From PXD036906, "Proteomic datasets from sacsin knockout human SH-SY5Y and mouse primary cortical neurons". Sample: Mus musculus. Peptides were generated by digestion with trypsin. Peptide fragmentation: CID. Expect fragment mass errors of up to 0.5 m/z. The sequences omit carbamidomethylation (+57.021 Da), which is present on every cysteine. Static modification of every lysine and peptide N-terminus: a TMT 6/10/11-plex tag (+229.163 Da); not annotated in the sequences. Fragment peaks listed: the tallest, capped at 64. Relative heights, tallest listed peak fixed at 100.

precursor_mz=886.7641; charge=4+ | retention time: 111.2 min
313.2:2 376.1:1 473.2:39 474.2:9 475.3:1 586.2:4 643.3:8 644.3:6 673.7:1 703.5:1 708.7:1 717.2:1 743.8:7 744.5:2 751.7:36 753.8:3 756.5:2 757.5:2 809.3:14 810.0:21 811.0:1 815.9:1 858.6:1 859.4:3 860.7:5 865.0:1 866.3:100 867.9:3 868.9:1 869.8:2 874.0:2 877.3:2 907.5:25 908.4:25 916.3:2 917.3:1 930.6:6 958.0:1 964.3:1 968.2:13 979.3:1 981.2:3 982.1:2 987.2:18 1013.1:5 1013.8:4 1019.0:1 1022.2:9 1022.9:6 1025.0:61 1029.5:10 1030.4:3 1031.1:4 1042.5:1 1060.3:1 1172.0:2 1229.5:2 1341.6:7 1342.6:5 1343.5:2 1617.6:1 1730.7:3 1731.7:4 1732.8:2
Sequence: FGPSQTPAAFLSALLPSQPPPVAVNALGLPK (highly likely, 90%)
Chemical formula: C161[13C]8H269N37[15N]2O43; Calculated mass: 3543.0271 Da; Precursor error: +0.1 ppm; Explained intensity: 48%; Backbone bonds with an ion: 6 of 30; Precursor neutral mass: 3543.027 Da
Interpreted peaks:
473.2,y(2)
474.2,y(2) 13C
586.2,y(3)
643.3,y(4)
751.7,y(13)++
809.3,b(14)++ or y(6)-H2O
859.4,y(15)++
866.3,b(15)++
907.5,y(16)++
1013.1,b(18)-H2O++
1022.2,b(18)++